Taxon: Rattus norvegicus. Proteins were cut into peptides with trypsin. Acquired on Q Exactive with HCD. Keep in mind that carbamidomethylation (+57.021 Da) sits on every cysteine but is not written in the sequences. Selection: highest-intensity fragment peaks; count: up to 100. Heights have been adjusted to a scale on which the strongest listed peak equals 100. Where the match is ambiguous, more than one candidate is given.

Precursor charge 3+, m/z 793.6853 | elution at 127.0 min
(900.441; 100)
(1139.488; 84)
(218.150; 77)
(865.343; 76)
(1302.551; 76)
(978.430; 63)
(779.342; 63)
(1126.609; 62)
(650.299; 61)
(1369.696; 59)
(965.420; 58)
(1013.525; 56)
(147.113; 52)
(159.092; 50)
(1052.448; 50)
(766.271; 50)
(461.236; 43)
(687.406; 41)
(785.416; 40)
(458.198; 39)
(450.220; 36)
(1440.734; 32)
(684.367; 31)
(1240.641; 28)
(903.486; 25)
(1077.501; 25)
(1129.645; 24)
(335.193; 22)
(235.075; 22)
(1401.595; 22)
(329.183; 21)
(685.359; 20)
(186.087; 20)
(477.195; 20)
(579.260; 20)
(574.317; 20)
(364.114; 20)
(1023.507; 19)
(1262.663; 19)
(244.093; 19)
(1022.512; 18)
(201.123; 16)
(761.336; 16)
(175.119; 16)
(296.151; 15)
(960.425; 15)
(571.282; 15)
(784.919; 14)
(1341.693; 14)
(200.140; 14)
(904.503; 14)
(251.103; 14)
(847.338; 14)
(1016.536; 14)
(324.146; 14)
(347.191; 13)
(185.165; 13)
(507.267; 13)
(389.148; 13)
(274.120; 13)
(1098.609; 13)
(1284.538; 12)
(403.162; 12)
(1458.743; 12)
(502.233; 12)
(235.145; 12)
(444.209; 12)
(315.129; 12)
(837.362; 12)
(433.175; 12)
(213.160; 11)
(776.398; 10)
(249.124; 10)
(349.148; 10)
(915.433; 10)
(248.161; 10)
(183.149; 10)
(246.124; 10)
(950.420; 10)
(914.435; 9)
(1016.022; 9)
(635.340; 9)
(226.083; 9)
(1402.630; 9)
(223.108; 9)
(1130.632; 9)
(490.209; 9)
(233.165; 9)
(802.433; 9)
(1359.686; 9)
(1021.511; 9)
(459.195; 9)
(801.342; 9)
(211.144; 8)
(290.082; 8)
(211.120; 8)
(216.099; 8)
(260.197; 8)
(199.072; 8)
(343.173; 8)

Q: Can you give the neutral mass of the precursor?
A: It is 2378.034 Da, since (m/z − 1.00728) × 3 gives that value.

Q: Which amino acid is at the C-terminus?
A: Lysine, written K.

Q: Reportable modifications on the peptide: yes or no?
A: Yes, the peptide is modified: oxidation on M1.

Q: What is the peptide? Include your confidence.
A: M[Oxidation]SEICEVLVYSSWEAEDSTK
Estimated probability: 99%

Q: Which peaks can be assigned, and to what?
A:
ion	m/z
y1	147.11
y2	248.16
y3	335.19
y4	450.22
y5	579.26
y6	650.30
y7	779.34
y8	965.42
y9	1052.45
y10	1139.49
y11	1302.55
y12	1401.60
b2	235.08
b3	364.11
b4	477.20
b6	766.27
b7	865.34
b8	978.43
b9	1077.50
y3-H2O++	159.09
y7-H2O	761.34
y11-H2O	1284.54
b4-H2O	459.20
b7-CH4SO	801.34
b7-H2O	847.34
b8-H2O	960.43
internal VL-CO	185.17
internal VL	213.16
internal YS-CO	223.11
internal YS	251.10
internal IC	274.12
internal CE	290.08
internal CEV	389.15
internal EIC	403.16
internal ICEV	502.23

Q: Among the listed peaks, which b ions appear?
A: b2, b3, b4, b6, b7, b8 and b9.

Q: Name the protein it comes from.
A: NADH dehydrogenase [ubiquinone] 1 alpha subcomplex subunit 10, mitochondrial (Ndufa10, Q561S0), residues 249 to 268 (not unique: other genes encoding it, 1).